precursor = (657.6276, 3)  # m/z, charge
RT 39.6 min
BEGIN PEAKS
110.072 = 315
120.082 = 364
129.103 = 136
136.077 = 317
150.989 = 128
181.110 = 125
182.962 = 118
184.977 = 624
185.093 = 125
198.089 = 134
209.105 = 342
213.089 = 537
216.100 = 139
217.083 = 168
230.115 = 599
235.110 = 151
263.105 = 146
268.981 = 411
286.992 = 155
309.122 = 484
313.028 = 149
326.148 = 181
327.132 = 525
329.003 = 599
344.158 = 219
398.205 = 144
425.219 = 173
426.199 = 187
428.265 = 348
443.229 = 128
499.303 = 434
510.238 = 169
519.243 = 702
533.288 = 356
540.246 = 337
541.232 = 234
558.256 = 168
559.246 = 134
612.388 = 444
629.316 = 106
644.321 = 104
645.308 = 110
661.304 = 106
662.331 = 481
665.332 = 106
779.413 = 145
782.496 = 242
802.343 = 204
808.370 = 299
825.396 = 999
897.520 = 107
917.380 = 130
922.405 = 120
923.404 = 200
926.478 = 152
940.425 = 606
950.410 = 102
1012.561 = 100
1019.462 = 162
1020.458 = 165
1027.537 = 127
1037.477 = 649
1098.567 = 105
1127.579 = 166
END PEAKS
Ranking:
- QSQVDFDNPDYERFPN - very high
Elemental formula: C86H119N23O31
Precursor error: +8.5 ppm
Intensity explained: 60%
Protein: Hypoxia-inducible factor 1-alpha inhibitor (HIF1AN, Q9NWT6)
Position in protein: 239-254
Protein's organism: Homo sapiens
Measured neutral mass: 1969.861 Da
Order taken from the database: Q1-S2, F6-N8, R13-F14, P15-N16
Fragment ions:
230.115 → y2
533.288 → y4
662.331 → y5
825.396 → y6
940.425 → y7
1037.477 → y8
519.243 → y8^2+
216.100 → b2
344.158 → b3
443.229 → b4
558.256 → b5
213.089 → y2-NH3
644.321 → y5-H2O
645.308 → y5-NH3
808.370 → y6-NH3
922.405 → y7-H2O
923.404 → y7-NH3
1019.462 → y8-H2O
1020.458 → y8-NH3
510.238 → y8-H2O^2+
198.089 → b2-H2O
326.148 → b3-H2O
327.132 → b3-NH3
425.219 → b4-H2O
426.199 → b4-NH3
540.246 → b5-H2O
541.232 → b5-NH3
802.343 → b7-H2O
917.380 → b8-NH3
235.110 → int. DF-CO
263.105 → int. DF
661.304 → int. PDYER
120.082 → imm F
136.077 → imm Y

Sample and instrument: Sample organism: Homo sapiens. Fragmentation used: HCD.